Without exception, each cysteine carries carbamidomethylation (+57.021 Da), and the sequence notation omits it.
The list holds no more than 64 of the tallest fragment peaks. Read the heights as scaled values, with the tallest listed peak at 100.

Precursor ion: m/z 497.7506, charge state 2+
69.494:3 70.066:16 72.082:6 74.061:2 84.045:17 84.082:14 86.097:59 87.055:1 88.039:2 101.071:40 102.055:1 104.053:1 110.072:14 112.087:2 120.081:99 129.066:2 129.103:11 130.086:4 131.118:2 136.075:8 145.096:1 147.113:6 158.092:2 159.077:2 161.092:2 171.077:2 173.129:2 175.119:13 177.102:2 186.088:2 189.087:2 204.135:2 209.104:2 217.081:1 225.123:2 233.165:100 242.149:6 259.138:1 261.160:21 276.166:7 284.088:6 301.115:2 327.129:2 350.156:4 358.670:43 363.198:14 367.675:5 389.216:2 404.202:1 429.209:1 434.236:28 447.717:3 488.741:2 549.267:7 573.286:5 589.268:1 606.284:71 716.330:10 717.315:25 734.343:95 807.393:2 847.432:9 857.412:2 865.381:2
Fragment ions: 175.119 is y(1) +R, 276.166 is y(2) +T, 363.198 is y(3) +S, 434.236 is y(4) +A, 549.267 is y(5) +D, 606.284 is y(6) +G, 734.343 is y(7) +Q, 367.675 is y(7)^2, 847.432 is y(8) +L, 261.160 is b(2) +FL, 389.216 is b(3) +Q, 158.092 is y(1)-NH3, 259.138 is y(2)-NH3, 716.330 is y(7)-H2O, 717.315 is y(7)-NH3, 358.670 is y(7)-H2O^2, 429.209 is b(4)-NH3, 233.165 is a(2), 159.077 is AS internal, 161.092 is ST-CO internal, 171.077 is ST-H2O internal, 186.088 is QG internal, 189.087 is ST internal, 242.149 is LQ internal, 301.115 is QGD internal, 74.061 is T immonium, 84.045 is Q-NH3 immonium, 86.097 is L/I immonium, 88.039 is D immonium, 101.071 is Q immonium, 112.087 is R-NH3 immonium, 120.081 is F immonium
Best hit: FLQGDASTR (99%)
Formula: C42H67N13O15 | Calculated mass: 993.4880 Da | Precursor error: -1.3 ppm | Explained intensity: 84% | Source protein: tRNA threonylcarbamoyladenosine biosynthesis protein TsaE (tsaE, A0A3G8M1V1) | Residues: 181-189 | Precursor neutral mass: 993.487 Da | Residues the ladder does not order: none

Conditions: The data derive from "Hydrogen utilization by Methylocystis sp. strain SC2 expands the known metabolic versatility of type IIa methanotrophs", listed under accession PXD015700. The sample analysed here came from Methylocystis hydrogenophila. The sample: strain: SC2; material: cells. The proteins had been digested by trypsin. Source instrument: Q Exactive.